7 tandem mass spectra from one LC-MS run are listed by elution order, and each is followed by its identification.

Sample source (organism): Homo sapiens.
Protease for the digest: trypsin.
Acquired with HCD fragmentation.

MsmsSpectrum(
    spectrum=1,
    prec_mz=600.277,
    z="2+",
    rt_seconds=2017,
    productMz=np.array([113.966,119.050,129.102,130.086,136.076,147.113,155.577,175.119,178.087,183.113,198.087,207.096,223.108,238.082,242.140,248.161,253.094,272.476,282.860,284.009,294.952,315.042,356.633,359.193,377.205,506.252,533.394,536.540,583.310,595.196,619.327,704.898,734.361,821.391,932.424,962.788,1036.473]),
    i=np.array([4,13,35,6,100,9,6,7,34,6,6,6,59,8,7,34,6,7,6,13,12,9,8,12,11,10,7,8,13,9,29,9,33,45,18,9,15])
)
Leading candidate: YSQSDLEQ[+0.9840]TK (99%)
Modifications: deamidation on Q8
Marked peaks: y1-H2O = 129.10 | y1-NH3 = 130.09 | immonium Y = 136.08 | y1 = 147.11 | a2 = 223.11 | y2 = 248.16 | y3-H2O = 359.19 | y3 = 377.21 | y4 = 506.25 | y5 = 619.33 | y6 = 734.36 | y7 = 821.39 | y8-NH3 = 932.42 | y9 = 1036.47

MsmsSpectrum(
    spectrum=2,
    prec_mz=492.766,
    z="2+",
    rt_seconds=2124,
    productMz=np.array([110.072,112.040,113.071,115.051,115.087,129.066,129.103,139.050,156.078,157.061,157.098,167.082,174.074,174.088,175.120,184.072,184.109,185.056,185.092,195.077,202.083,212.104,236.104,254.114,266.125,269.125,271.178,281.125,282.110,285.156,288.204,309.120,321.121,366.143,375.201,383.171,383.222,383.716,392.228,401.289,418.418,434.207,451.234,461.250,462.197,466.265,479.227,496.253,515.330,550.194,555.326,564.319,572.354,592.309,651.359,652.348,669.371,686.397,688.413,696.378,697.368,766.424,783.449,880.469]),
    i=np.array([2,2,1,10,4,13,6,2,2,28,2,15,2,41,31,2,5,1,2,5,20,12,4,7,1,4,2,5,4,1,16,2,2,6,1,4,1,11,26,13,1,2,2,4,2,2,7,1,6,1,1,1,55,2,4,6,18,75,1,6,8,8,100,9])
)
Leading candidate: NSPNGNLIR (99%)
Modifications: none
Marked peaks: int(SP-CO) = 157.10 | int(SP-H2O) = 167.08 | a2 = 174.09 | y1 = 175.12 | b2-H2O = 184.07 | int(PN-CO) = 184.11 | b2-NH3 = 185.06 | int(SP) = 185.09 | b2 = 202.08 | int(PN) = 212.10 | int(PNG) = 269.13 | y2-NH3 = 271.18 | b3-H2O = 281.13 | b3-NH3 = 282.11 | int(GNL) = 285.16 | y2 = 288.20 | int(PNGN) = 383.17 | y7-NH3(2+) = 383.72 | y7(2+) = 392.23 | y3 = 401.29 | int(PNGNL) = 496.25 | y4 = 515.33 | y5-NH3 = 555.33 | y5 = 572.35 | y6-NH3 = 669.37 | y6 = 686.40 | y7-NH3 = 766.42 | y7 = 783.45

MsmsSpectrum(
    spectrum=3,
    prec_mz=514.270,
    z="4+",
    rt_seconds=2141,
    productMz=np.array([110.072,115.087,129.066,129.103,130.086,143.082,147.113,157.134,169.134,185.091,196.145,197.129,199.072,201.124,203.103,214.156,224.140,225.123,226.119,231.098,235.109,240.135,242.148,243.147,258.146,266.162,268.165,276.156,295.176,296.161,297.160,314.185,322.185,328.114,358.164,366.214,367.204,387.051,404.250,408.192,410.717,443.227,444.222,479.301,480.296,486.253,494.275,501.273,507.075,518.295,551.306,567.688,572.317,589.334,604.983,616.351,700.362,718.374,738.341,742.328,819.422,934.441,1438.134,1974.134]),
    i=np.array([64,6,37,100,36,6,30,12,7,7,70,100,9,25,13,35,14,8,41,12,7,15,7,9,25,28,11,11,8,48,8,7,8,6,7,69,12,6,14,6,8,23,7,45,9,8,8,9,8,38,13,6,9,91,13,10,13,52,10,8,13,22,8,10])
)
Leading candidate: QIAAIHKDLEDTEANKEK picked at isotope +1 (90%)
Modifications: none
Marked peaks: immonium H = 110.07 | int(AA-CO) = 115.09 | y1-H2O = 129.10 | y1-NH3 = 130.09 | int(AA) = 143.08 | y1 = 147.11 | int(TE-CO) = 203.10 | a2 = 214.16 | b2-H2O = 224.14 | b2-NH3 = 225.12 | int(TE) = 231.10 | b2 = 242.15 | int(NK) = 243.15 | y2-H2O = 258.15 | int(HK) = 266.16 | y2 = 276.16 | b3-H2O = 295.18 | b3-NH3 = 296.16 | int(ANK) = 314.19 | b4-H2O = 366.21 | y3 = 404.25 | int(EANK) = 443.23 | b5-H2O = 479.30 | int(KDLE) = 486.25 | int(IHKD) = 494.28 | y4-NH3 = 501.27 | y4 = 518.30 | b10-H2O(2+) = 551.31 | y5 = 589.33 | b6-H2O = 616.35 | y6-H2O = 700.36 | y6 = 718.37 | y7 = 819.42 | y8 = 934.44

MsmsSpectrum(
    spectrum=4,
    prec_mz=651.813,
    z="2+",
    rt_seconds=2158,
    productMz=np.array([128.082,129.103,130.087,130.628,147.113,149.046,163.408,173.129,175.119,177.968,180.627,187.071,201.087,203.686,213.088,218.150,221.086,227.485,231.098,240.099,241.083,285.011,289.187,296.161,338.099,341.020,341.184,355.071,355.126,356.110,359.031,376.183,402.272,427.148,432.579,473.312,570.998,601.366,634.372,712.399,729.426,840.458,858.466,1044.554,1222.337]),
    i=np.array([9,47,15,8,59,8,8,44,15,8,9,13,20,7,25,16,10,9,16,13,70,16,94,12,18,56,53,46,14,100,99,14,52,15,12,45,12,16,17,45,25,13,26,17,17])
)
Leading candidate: EEN[+0.9840]AEQQALAAK (99%)
Modifications: deamidation on N3
Marked peaks: y1-H2O = 129.10 | y1-NH3 = 130.09 | y1 = 147.11 | int(N[+0.9840]A) = 187.07 | int(AE) = 201.09 | y2 = 218.15 | a2 = 231.10 | b2-H2O = 241.08 | y3 = 289.19 | b3-H2O = 356.11 | y4 = 402.27 | b4-H2O = 427.15 | y5 = 473.31 | y6 = 601.37 | y7-NH3 = 712.40 | y7 = 729.43 | y8-H2O = 840.46 | y8 = 858.47

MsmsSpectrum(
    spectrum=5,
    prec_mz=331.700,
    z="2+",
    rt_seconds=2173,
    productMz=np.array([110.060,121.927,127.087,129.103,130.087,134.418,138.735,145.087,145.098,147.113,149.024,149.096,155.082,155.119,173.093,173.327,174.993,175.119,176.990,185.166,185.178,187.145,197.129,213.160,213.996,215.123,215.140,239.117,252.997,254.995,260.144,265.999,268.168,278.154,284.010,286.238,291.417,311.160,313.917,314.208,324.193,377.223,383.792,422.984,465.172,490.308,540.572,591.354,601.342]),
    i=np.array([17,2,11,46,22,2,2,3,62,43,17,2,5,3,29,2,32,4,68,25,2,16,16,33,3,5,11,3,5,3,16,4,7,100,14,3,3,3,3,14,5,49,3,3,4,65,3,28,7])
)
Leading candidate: ATLVMK (99%)
Modifications: none
Marked peaks: y1-H2O = 129.10 | y1-NH3 = 130.09 | a2 = 145.10 | y1 = 147.11 | b2-H2O = 155.08 | b2 = 173.09 | int(LV-CO) = 185.17 | int(TL-CO) = 187.15 | int(TL-H2O) = 197.13 | int(LV) = 213.16 | int(TL) = 215.14 | y2-H2O = 260.14 | b3-H2O = 268.17 | y2 = 278.15 | int(TLV) = 314.21 | y3 = 377.22 | y4 = 490.31 | y5 = 591.35

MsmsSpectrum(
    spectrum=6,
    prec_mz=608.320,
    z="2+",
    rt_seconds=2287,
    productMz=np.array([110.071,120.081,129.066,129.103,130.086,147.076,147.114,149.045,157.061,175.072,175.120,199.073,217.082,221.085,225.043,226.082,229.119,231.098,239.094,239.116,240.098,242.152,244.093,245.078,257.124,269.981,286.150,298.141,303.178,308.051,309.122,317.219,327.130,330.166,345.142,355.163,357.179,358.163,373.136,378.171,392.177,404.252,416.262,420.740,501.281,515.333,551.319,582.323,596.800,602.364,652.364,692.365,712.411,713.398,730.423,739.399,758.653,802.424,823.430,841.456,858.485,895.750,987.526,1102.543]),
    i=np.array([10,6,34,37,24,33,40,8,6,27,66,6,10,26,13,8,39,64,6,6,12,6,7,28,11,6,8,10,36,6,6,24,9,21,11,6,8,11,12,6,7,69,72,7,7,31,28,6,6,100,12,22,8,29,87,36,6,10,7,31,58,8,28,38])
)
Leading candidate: LN[+0.9840]EQQSVLQR (99%)
Modifications: deamidation on N2
Marked peaks: y1 = 175.12 | int(N[+0.9840]E-CO) = 217.08 | b2 = 229.12 | int(LQ) = 242.15 | int(N[+0.9840]E) = 245.08 | int(QQ) = 257.12 | y2-NH3 = 286.15 | y2 = 303.18 | a3 = 330.17 | b3 = 358.16 | int(N[+0.9840]EQ) = 373.14 | y3 = 416.26 | y7-H2O(2+) = 420.74 | y4 = 515.33 | y5 = 602.36 | y6-H2O = 712.41 | y6-NH3 = 713.40 | y6 = 730.42 | y7-NH3 = 841.46 | y7 = 858.49 | y8 = 987.53 | y9 = 1102.54

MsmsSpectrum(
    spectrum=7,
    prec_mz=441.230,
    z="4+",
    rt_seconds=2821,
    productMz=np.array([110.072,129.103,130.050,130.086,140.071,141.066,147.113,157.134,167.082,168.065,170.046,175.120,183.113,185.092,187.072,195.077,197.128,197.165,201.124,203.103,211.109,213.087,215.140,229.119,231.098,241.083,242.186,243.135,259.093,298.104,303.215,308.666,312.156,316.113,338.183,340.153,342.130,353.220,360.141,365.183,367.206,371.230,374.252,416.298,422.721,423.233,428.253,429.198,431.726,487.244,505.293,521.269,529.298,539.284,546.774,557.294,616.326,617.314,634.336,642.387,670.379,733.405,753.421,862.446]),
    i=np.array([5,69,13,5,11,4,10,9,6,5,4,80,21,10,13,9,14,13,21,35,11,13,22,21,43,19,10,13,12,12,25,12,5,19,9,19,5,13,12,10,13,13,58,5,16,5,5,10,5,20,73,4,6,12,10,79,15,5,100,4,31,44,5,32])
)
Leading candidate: KLEGELTEEVEMAKR (90%)
Modifications: none
Marked peaks: y1 = 175.12 | int(EG) = 187.07 | int(LT-H2O) = 197.13 | int(EV-CO) = 201.12 | int(TE-CO) = 203.10 | int(EV-H2O) = 211.11 | int(TE-H2O) = 213.09 | int(LT) = 215.14 | int(EV) = 229.12 | int(TE) = 231.10 | int(EE-H2O) = 241.08 | b2 = 242.19 | int(LE) = 243.14 | int(EE) = 259.09 | int(EGE-H2O) = 298.10 | y2 = 303.22 | y5-H2O(2+) = 308.67 | int(EGE) = 316.11 | int(TEE-H2O) = 342.13 | b3-H2O = 353.22 | int(TEE) = 360.14 | y6(2+) = 367.21 | b3 = 371.23 | y3 = 374.25 | y7-H2O(2+) = 422.72 | b4 = 428.25 | int(LEGE) = 429.20 | y7(2+) = 431.73 | y8-H2O(2+) = 487.24 | y4 = 505.29 | a5 = 529.30 | b5-H2O = 539.28 | y9(2+) = 546.77 | b5 = 557.29 | y5-H2O = 616.33 | y5-NH3 = 617.31 | y5 = 634.34 | a6 = 642.39 | b6 = 670.38 | y6 = 733.41 | b7-H2O = 753.42 | y7 = 862.45